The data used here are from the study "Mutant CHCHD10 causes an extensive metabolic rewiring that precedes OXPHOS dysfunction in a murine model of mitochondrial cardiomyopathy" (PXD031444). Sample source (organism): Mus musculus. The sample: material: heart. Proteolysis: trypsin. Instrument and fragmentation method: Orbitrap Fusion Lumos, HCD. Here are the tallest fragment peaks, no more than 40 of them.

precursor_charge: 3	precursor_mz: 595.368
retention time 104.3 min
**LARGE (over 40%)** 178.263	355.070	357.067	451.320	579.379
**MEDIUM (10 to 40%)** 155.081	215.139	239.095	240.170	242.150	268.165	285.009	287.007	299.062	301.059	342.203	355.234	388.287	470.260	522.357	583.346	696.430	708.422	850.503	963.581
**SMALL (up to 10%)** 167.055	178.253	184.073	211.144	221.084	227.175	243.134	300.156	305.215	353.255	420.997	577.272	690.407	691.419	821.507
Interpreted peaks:
y(1): 451.320
y(2): 522.357
y(3): 579.379
y(4): 708.422
y(5): 821.507
b(2): 242.150
b(3): 355.234
b(5): 583.346
b(6): 696.430
b(8): 850.503
b(9): 963.581
y(4)-H2O: 690.407
internal-PG: 155.081
internal-LP: 211.144
internal-IE-CO: 215.139
internal-LL: 227.175
internal-IE: 243.134
internal-LPG: 268.165
internal-IEG: 300.156
internal-LLD: 342.203
internal-QLLD: 470.260
intact tag: 305.215
Call: IQLLDLPGIIEGAK[TMTpro] - 99%
PTMs: a TMTpro tag on K14 | Formula: C76[13C]7H143N17[15N]2O23 | Theoretical neutral mass: 1783.0780 Da | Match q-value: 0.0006 | Measured neutral mass: 1783.082 Da | Order taken from the database: I1-Q2, L4-D5, P7-G8